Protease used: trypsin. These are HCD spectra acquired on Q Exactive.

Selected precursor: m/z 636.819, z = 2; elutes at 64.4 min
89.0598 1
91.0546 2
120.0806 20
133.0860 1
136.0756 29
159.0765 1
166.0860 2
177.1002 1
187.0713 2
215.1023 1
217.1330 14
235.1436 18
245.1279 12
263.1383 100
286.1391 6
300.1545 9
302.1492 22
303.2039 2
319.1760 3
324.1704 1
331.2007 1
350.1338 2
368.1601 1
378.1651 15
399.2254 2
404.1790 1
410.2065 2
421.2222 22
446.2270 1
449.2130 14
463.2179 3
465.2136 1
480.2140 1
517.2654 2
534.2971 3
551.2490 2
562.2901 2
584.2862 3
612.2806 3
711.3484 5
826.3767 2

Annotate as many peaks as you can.
120.0806	imm F
136.0756	imm Y
159.0765	DA-CO internal
166.0860	y1
187.0713	DA internal
215.1023	VD internal
235.1436	a2
245.1279	b2-H2O
263.1383	b2
286.1391	VDA internal
300.1545	DAL internal
302.1492	PFG internal
378.1651	b3
399.2254	VDAL internal
410.2065	y3
562.2901	b5
711.3484	y6

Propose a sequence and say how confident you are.
YVDALPFGFPF
Confidence: confident, 98%

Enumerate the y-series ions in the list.
y1, y3 and y6.

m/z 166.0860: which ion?
The peak at m/z 166.0860 belongs to y1, i.e. the last residue (F), charge 1+.